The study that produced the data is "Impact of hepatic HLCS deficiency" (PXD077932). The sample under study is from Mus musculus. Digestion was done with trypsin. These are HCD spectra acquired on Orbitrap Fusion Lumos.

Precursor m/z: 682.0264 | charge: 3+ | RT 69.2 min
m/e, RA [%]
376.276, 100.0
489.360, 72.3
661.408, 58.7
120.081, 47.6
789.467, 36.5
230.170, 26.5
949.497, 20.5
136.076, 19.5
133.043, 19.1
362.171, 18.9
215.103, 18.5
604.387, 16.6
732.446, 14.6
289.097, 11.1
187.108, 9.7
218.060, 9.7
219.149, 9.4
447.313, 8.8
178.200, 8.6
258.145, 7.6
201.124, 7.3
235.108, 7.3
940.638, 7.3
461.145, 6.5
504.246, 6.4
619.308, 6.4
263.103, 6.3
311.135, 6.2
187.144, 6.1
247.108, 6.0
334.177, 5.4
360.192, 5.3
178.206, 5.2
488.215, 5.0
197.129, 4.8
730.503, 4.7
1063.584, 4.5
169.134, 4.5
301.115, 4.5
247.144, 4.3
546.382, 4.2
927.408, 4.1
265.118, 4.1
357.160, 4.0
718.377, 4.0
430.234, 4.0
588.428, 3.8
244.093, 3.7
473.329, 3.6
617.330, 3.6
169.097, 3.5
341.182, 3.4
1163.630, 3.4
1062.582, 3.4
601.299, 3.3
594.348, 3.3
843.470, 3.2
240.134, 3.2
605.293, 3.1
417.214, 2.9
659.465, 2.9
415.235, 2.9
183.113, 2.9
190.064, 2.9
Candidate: VDFVSGLYTLC(+57.02)GAGDIK(+229.16)
Conf.: 99%
Calculated mass: 2043.0550 Da | Matched intensity: 79% | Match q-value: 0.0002 | Protein: Homogentisate 1,2-dioxygenase (Hgd, O09173) | Location: 110-126 | Organism: Mus musculus | Measured neutral mass: 2043.057 Da | Residues the ladder does not order: V1-D2, V4-G6
Ions assigned: 120.081 -> imm(F); 133.043 -> imm(C(cam)); 136.076 -> imm(Y); 187.108 -> a2; 190.064 -> int(C(+57.02)G-CO); 215.103 -> b2; 218.060 -> int(C(+57.02)G); 219.149 -> int(FV-CO); 230.170 -> whole tag; 235.108 -> int(DF-CO); 240.134 -> int(SGL-H2O); 244.093 -> int(AGD); 247.108 -> int(YT-H2O); 247.144 -> int(FV); 258.145 -> int(SGL); 263.103 -> int(DF); 265.118 -> int(YT); 289.097 -> int(C(+57.02)GA); 301.115 -> int(GAGD); 334.177 -> a3; 362.171 -> b3; 376.276 -> y1; 489.360 -> y2; 604.387 -> y3; 605.293 -> b6; 661.408 -> y4; 718.377 -> b7; 732.446 -> y5; 789.467 -> y6; 949.497 -> y7; 1062.582 -> y8; 1163.630 -> y9